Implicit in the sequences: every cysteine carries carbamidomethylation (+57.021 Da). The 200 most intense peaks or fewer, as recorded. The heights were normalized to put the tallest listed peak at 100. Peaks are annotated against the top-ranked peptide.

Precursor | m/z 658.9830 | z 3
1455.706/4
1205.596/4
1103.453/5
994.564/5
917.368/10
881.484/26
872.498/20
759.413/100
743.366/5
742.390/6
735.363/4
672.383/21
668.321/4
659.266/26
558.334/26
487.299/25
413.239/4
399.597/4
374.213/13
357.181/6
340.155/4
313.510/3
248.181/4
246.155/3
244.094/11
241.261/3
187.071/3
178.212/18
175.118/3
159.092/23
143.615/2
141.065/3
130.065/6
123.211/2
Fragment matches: 175.118 [y1], 246.155 [y2], 374.213 [y3], 487.299 [y4], 558.334 [y5], 672.383 [y6], 759.413 [y7], 872.498 [y8], 187.071 [b2], 244.094 [b3], 357.181 [b4], 917.368 [b9], 1103.453 [b10], 742.390 [y7-NH3], 743.366 [y13-H2O++], 159.092 [imm W]
Interpretation: GEGLDQAMDWLSNALQAR
Probability correct: 0.99
Calculated mass: 1973.9265 Da
Precursor mass error: +0.3 ppm
Intensity explained: 69%
Bond coverage: 12 of 17
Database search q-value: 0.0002

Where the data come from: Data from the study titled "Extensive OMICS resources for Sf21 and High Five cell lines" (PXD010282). The study covers Spodoptera frugiperda and Trichoplusia ni. Sample details: strain: High Five; material: cells; extract: tryptic peptides, high pH reversed-phase prefractionated; method: MaxQuant Andromeda peak list, HCD FTMS. For digestion, trypsin was used. These are deconvoluted peaks, so an ion of higher charge, the precursor included, can appear at its 1+ m/z.